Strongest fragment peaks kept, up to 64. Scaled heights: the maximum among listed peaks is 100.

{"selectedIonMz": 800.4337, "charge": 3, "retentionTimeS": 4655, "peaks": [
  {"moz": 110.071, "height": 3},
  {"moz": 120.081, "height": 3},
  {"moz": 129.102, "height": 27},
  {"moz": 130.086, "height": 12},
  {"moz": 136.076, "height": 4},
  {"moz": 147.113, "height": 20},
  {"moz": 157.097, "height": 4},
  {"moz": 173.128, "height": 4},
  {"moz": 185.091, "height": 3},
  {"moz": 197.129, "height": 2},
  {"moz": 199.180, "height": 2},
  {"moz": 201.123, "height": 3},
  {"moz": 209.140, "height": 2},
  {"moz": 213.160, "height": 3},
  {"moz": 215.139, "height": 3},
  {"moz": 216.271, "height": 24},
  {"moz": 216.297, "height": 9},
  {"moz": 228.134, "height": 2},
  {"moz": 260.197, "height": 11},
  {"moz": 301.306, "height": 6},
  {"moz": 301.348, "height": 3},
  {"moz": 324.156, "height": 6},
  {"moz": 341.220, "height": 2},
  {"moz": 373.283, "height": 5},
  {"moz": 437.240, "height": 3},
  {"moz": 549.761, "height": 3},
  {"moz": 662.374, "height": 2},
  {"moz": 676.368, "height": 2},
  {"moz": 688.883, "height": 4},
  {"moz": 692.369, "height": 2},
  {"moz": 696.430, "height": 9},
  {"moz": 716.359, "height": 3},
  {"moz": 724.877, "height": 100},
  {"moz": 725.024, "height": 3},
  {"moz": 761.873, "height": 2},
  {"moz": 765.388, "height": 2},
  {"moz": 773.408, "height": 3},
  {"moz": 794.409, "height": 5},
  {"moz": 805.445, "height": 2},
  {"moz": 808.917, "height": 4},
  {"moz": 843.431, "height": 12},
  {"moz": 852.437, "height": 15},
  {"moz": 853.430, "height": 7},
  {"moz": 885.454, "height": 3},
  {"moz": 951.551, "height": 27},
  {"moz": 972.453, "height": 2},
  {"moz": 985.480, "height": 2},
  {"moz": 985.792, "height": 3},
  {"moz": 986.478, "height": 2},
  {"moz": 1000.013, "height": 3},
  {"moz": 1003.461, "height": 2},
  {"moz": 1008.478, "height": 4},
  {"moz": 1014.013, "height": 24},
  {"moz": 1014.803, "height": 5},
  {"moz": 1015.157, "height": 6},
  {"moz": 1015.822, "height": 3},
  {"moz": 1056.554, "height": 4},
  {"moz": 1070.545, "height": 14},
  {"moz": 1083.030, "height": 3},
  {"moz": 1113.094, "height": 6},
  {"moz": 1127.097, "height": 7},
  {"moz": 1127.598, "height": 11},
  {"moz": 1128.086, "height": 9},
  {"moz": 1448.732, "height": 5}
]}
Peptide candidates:
1. SLSEQRRYSLIDPASPPELLK [fairly confident]
PTMs: none
Matched intensity: 67%
Bond coverage: 8 of 20
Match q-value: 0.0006
Precursor neutral mass: 2398.279 Da
Marked peaks:
129.102: y1-H2O
130.086: y1-NH3
136.076: immonium Y
147.113: y1
157.097: int. SP-CO
173.128: a2
185.091: int. SP
201.123: b2
260.197: y2
324.156: int. PPE
373.283: y3
437.240: int. PPEL
696.430: y6
716.359: b12-NH3 2+
724.877: b12 2+
773.408: b13 2+
808.917: b14 2+
843.431: b15-H2O 2+
852.437: b15 2+
951.551: y9
1014.013: b18 2+
1070.545: b19 2+
1127.097: b20 2+
1127.598: b20 2+ isotope

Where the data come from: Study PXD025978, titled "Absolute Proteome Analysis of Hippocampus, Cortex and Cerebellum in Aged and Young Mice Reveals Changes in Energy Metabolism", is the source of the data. The sample originates from Mus musculus. Experimental condition: strain: C57BL/10J; extract: SDS lysate, MED FASP LysC and trypsin digest. Enzyme used for proteolysis: trypsin. Data were collected with HCD fragmentation on Q Exactive HF.